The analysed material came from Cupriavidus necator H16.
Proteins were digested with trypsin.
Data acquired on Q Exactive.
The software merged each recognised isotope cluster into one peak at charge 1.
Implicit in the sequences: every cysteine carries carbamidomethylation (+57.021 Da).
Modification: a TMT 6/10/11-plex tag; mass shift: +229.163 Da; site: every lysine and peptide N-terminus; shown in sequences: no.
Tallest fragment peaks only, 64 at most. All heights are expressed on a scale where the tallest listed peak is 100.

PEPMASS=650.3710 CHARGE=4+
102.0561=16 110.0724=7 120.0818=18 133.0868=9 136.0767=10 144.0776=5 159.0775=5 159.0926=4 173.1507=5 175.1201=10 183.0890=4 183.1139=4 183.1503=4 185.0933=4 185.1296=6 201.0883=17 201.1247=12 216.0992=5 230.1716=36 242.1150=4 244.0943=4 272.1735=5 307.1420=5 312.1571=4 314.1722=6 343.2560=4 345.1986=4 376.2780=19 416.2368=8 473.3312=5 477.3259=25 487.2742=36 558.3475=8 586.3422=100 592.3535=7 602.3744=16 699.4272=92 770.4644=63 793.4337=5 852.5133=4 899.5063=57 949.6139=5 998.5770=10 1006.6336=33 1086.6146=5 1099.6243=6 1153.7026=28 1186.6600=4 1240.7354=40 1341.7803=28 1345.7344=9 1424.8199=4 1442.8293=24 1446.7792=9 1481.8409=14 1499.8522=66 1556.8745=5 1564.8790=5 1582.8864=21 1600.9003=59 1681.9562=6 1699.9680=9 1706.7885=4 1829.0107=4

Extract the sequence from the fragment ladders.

For the precursor at m/z 650.3710 in charge state 4+, the neutral mass is 2597.455 Da.

y ladder (C-terminus first), start = water + proton (19.018):
y1 376.2780: +357.2602 = K(+229.16)
y2 477.3259: +101.0479 = T
y3 592.3535: +115.0276 = D
y4 949.6139: +357.2604 = K(+229.16)
y5 1006.6336: +57.0197 = G
y6 1153.7026: +147.0690 = F
y7 1240.7354: +87.0328 = S
y8 1341.7803: +101.0449 = T
y9 1442.8293: +101.0490 = T
y10 1499.8522: +57.0229 = G
y11 1600.9003: +101.0481 = T
y12 1699.9680: +99.0677 = V
y13 1829.0107: +129.0427 = E
Subtract the last y ion from the whole peptide (MH+): 769.45 = residues not identified by this step

Beginning at a proton (1.007), read the b ions from the N-terminus:
b1 345.1986: +344.1913 = D with the terminal +229.16
b2 416.2368: +71.0382 = A
b3 487.2742: +71.0374 = A
b4 586.3422: +99.0680 = V
b5 699.4272: +113.0850 = L/I
b6 770.4644: +71.0372 = A
b7 899.5063: +129.0419 = E
b8 998.5770: +99.0707 = V
b9 1099.6243: +101.0473 = T

The matching peptide is DAAVLAEVTGTTSFGKDTK; 2597.452 Da is its calculated mass. Telling L from I takes more than these masses.

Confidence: secure
Annotated peaks: 102.0561 -> immonium E, 120.0818 -> immonium F, 159.0775 -> internal-TG, 183.1139 -> internal-VT-H2O, 185.1296 -> internal-LA, 201.0883 -> internal-AE, 201.1247 -> internal-VT, 230.1716 -> tag ion, 314.1722 -> internal-LAE, 345.1986 -> b1, 376.2780 -> y1, 416.2368 -> b2, 477.3259 -> y2, 487.2742 -> b3, 558.3475 -> a4, 586.3422 -> b4, 592.3535 -> y3, 699.4272 -> b5, 770.4644 -> b6, 899.5063 -> b7, 949.6139 -> y4, 998.5770 -> b8, 1006.6336 -> y5, 1099.6243 -> b9, 1153.7026 -> y6, 1240.7354 -> y7, 1341.7803 -> y8, 1424.8199 -> y9-H2O, 1442.8293 -> y9, 1481.8409 -> y10-H2O, 1499.8522 -> y10, 1582.8864 -> y11-H2O, 1600.9003 -> y11, 1681.9562 -> y12-H2O, 1699.9680 -> y12, 1829.0107 -> y13